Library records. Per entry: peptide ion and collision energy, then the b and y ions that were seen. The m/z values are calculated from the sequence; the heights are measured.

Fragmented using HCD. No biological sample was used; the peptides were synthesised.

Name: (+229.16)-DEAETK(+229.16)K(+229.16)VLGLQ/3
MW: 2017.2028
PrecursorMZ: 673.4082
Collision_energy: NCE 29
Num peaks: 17
147.076 100 y1
260.160 21 y2
317.182 4 y3
345.197 75 b1
430.266 12 y4
474.240 42 b2
545.277 17 b3
566.816 25 b6 2+
622.429 17 y7 2+
737.474 12 y9 2+
745.445 21 b7 2+
772.992 50 y10 2+
794.979 21 b8 2+
837.514 46 y11 2+
851.521 17 b9 2+
880.032 17 b10 2+
936.574 33 b11 2+

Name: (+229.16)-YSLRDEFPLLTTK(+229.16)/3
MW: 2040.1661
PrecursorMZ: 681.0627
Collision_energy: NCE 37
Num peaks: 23
375.229 6 b4 2+
376.276 41 y1
393.234 12 b1
432.742 35 b5 2+
477.323 53 y2
480.266 12 b2
497.264 71 b6 2+
570.798 29 b7 2+
578.371 100 y3
593.350 12 b3
619.324 47 b8 2+
675.866 47 b9 2+
691.455 65 y4
732.408 29 b10 2+
782.932 6 b11 2+
804.539 18 y5
824.977 12 y12 2+
864.478 6 b5
901.592 41 y6
993.520 12 b6
1048.660 12 y7
1140.589 12 b7
1350.725 6 b9

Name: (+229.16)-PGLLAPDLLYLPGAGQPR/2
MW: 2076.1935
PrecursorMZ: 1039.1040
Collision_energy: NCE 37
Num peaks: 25
175.119 5 y1
272.172 16 y2
327.223 2 b1
384.244 41 b2
400.230 2 y3
457.252 4 y4
497.328 98 b3
528.289 3 y5
585.310 3 y6
610.413 100 b4
681.450 76 b5
682.363 36 y7
795.447 10 y8
893.529 26 b7
958.510 9 y9
1006.613 12 b8
1071.595 6 y10
1119.698 12 b9
1184.679 44 y11
1282.761 11 b10
1299.706 3 y12
1395.845 7 b11
1396.758 41 y13
1467.795 17 y14
1580.880 9 y15

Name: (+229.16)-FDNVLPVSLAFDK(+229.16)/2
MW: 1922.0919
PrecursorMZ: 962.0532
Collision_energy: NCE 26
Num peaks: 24
376.276 72 y1
377.239 9 b1
491.303 9 y2
492.266 41 b2
553.326 1 y8 2+
606.308 10 b3
638.371 10 y3
705.377 39 b4
709.408 11 y4
818.461 100 b5
822.492 5 y5
909.524 16 y6
915.514 2 b6
1008.593 3 y7
1014.582 14 b7
1105.646 91 y8
1214.698 7 b9
1218.729 27 y9
1285.735 8 b10
1317.798 6 y10
1431.841 26 y11
1432.804 13 b11
1546.868 8 y12
1547.831 39 b12

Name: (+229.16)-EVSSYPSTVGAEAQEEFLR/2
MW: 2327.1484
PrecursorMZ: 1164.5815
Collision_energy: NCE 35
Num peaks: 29
175.119 33 y1
288.203 5 y2
359.213 100 b1
435.271 21 y3
458.281 53 b2
545.313 44 b3
564.314 18 y4
632.345 76 b4
693.357 6 y5
795.409 58 b5
821.415 3 y6
892.452 32 y7
979.493 6 b7
1021.495 7 y8
1080.541 9 b8
1092.532 4 y9
1149.553 21 y10
1179.609 7 b9
1236.631 4 b10
1248.622 9 y11
1307.668 2 b11
1349.670 5 y12
1436.702 9 y13
1507.748 2 b13
1533.754 48 y14
1696.818 4 y15
1783.850 2 y16
1870.882 4 y17
1969.950 3 y18

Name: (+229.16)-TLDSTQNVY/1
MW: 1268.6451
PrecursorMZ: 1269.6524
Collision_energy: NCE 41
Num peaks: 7
331.218 65 b1
444.302 21 b2
559.329 100 b3
646.361 21 b4
747.409 10 b5
875.467 4 b6
989.510 2 b7

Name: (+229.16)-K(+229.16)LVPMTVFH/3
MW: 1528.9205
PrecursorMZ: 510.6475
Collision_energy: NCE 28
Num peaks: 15
156.077 100 y1
294.218 3 b1 2+
303.145 28 y2
350.760 6 b2 2+
400.294 43 b3 2+
402.214 2 y3
503.261 1 y4
514.341 15 b5 2+
564.864 69 b6 2+
614.399 93 b7 2+
687.933 44 b8 2+
731.354 8 y6
799.581 5 b3
1128.722 1 b6
1227.790 2 b7